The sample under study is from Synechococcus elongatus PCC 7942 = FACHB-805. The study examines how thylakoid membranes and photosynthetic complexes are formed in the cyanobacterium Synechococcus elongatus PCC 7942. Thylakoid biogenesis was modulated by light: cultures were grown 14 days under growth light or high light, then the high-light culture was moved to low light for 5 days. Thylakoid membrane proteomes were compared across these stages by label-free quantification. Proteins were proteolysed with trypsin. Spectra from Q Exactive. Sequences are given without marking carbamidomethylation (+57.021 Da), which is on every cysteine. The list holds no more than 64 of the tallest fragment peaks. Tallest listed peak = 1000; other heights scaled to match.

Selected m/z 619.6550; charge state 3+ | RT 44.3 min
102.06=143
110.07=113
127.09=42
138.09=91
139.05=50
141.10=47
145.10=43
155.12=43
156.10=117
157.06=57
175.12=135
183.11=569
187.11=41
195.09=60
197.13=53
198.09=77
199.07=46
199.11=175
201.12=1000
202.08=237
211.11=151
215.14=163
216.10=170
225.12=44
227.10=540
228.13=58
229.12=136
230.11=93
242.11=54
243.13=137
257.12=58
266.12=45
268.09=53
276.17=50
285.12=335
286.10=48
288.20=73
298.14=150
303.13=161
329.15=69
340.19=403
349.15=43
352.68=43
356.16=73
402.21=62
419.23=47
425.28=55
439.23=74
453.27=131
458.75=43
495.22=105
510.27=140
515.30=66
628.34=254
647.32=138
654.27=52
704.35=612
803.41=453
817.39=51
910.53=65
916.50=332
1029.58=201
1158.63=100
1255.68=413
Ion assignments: {"y1": 175.12, "y2": 276.17, "y3": 439.23, "y4": 510.27, "y5": 647.32, "y6": 704.35, "y6^2+": 352.68, "y7": 803.41, "y7^2+": 402.21, "y8": 916.50, "y8^2+": 458.75, "y9": 1029.58, "y9^2+": 515.30, "y10": 1158.63, "y11": 1255.68, "y11^2+": 628.34, "b2": 229.12, "b2-H2O": 211.11, "b3-H2O": 298.14, "a1": 102.06, "a2": 201.12, "VS internal": 187.11, "GH internal": 195.09, "NT-H2O internal": 198.09, "PE-CO internal": 199.11, "SN internal": 202.08, "EL-CO internal": 215.14, "NT internal": 216.10, "EL-H2O internal": 225.12, "PE internal": 227.10, "EL internal": 243.13, "GHA internal": 266.12, "SNT-H2O internal": 285.12, "SNT internal": 303.13, "PEL internal": 340.19, "PELL internal": 453.27, "immonium H": 110.07}
Suggested sequence: EVSNTAPELLVGHAYTR - confident, 99%
Chemical formula: C81H129N23O27 | Theoretical neutral mass: 1855.9428 Da | Error: +0.2 ppm | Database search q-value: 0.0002